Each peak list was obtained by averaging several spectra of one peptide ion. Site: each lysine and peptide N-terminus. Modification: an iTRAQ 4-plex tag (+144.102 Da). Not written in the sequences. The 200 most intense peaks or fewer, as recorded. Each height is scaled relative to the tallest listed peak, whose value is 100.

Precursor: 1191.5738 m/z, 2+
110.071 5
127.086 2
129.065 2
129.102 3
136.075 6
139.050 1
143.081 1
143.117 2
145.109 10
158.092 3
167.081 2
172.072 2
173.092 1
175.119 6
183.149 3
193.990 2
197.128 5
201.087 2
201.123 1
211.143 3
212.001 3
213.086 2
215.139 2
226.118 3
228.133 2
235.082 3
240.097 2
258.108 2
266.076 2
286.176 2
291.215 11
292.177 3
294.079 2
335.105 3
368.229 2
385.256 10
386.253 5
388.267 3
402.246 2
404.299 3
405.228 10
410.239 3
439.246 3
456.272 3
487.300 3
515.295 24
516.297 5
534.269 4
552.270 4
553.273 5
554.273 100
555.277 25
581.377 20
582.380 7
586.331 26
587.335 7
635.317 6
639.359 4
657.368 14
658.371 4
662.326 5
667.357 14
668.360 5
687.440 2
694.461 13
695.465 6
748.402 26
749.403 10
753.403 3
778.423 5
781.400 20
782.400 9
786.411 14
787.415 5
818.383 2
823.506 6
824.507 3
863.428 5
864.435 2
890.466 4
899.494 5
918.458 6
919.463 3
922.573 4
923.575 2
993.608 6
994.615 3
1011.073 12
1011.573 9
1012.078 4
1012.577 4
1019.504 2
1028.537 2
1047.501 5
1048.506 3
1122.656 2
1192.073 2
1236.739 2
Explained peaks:
* 175.119 = y1 +R
* 405.228 = y3 +MV
* 534.269 = y4 +E
* 635.317 = y5 +T
* 748.402 = y6 +L
* 863.428 = y7 +D
* 292.177 = b1 +F
* 439.246 = b2 +F
* 554.273 = b3 +D
* 667.357 = b4 +L
* 781.400 = b5 +N
* 918.458 = b6 +H
* 1047.501 = b7 +E
* 158.092 = y1-NH3
* 639.359 = a4
* 753.403 = a5
* 890.466 = a6
* 1019.504 = a7
* 197.128 = int. IT-H2O
* 215.139 = int. IT
* 228.133 = int. LN
* 110.071 = imm. H
* 145.109 = cleaved tag
* 555.277 = b3 isotope
* 668.360 = b4 isotope
* 749.403 = y6 isotope
* 782.400 = b5 isotope
* 864.435 = y7 isotope
* 919.463 = b6 isotope
* 1048.506 = b7 isotope
Sequences that fit:
1. FFDLNHEITEEDLTEMVR (0.99)
Modifications: only the fixed ones
Chemical formula: C102[13C]3H160N25[15N]O35S
Matched intensity: 47%
Order taken from the database: I8-E11, M16-V17

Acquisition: The sample was taken from Plasmodium falciparum. Precursor fragmentation: HCD.